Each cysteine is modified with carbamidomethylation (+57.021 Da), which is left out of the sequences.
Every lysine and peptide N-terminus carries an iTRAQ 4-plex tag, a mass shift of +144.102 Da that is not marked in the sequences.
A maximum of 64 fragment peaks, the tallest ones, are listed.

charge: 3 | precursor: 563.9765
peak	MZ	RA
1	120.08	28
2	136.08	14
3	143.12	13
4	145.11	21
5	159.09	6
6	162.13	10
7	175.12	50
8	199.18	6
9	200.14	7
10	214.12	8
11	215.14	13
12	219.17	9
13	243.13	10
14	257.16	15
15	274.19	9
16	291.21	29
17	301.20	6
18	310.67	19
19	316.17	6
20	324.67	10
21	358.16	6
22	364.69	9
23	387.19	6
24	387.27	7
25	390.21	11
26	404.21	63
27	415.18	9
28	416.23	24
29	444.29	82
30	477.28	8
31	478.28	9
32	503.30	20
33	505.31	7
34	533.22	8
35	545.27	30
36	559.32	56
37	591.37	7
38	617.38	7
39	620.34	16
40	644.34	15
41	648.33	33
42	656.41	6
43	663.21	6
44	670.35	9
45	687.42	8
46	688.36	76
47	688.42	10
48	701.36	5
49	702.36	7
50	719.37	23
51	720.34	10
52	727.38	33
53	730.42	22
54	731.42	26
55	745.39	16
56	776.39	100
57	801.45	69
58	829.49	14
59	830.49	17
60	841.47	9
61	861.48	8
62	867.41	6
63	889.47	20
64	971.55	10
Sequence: VCPFAGILEN[Deamidated]GIVR
Confidence: 0.99
Competing matches: nothing close
Modifications: deamidation on N10
Intensity explained: 61%
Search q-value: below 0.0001
Neutral mass: 1688.908 Da
Order taken from the database: V1-C2, P3-F4
Ions assigned: F immonium (120.08); whole tag (145.11); y(1) (175.12); internal LE-CO (215.14); internal LE (243.13); y(2)-NH3 (257.16); y(2) (274.19); internal PFA (316.17); internal LEN[Deamidated] (358.16); y(3) (387.27); b(2) (404.21); internal LEN[Deamidated]G (415.18); y(4) (444.29); y(9)-H2O(2+) (477.28); y(5) (559.32); a(4) (620.34); b(4) (648.33); y(6)-H2O (670.35); y(6) (688.36); b(5)-H2O (701.36); b(5) (719.37); b(6) (776.39); y(7) (801.45); a(7) (861.48); b(7) (889.47); y(9) (971.55)

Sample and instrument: Species: Mus musculus. Sample conditions: material: sperm; itraq mix: Cmtm4 knockout and wild type. Protease: trypsin. Instrument: Q Exactive.